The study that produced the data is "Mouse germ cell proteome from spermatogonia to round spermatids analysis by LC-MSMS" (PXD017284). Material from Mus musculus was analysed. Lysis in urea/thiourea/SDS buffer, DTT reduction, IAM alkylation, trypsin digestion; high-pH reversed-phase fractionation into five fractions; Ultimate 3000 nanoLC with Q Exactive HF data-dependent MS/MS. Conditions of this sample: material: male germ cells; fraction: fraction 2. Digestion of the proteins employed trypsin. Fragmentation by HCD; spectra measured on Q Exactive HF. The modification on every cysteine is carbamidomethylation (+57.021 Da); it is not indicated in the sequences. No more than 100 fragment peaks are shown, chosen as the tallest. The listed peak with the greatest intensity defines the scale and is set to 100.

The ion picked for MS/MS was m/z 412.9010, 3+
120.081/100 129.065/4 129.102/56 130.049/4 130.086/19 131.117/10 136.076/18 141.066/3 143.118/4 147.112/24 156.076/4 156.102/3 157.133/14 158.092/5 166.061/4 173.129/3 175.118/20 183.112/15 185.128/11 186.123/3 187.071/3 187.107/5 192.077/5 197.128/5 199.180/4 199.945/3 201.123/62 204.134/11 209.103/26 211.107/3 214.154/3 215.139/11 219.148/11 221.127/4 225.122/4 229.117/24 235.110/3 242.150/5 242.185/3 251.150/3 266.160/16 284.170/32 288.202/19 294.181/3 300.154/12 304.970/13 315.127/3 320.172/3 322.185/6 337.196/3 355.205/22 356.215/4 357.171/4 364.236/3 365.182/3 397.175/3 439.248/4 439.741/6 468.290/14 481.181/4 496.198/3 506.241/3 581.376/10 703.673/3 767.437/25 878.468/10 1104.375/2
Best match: LDLQGELLAHK
Reliability: near certain
Close rivals: nothing close
Modifications: none | Formula: C55H93N15O17 | Precursor mass error: -5.0 ppm | Matched intensity: 47% | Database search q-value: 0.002 | Protein: Protein Spindly (Spdl1, Q923A2) | Location: 133-143
Assignments: y1-H2O = 129.102, y1-NH3 = 130.086, y1 = 147.112, a2 = 201.123, b2-H2O = 211.107, b2 = 229.117, y2-H2O = 266.160, y2 = 284.170, GEL internal = 300.154, QGE internal = 315.127, LAH internal = 322.185, y3-H2O = 337.196, y3 = 355.205, ELL internal = 356.215, y8-H2O++ = 439.248, y8-NH3++ = 439.741, y4 = 468.290, y5 = 581.376, y7 = 767.437, y8-NH3 = 878.468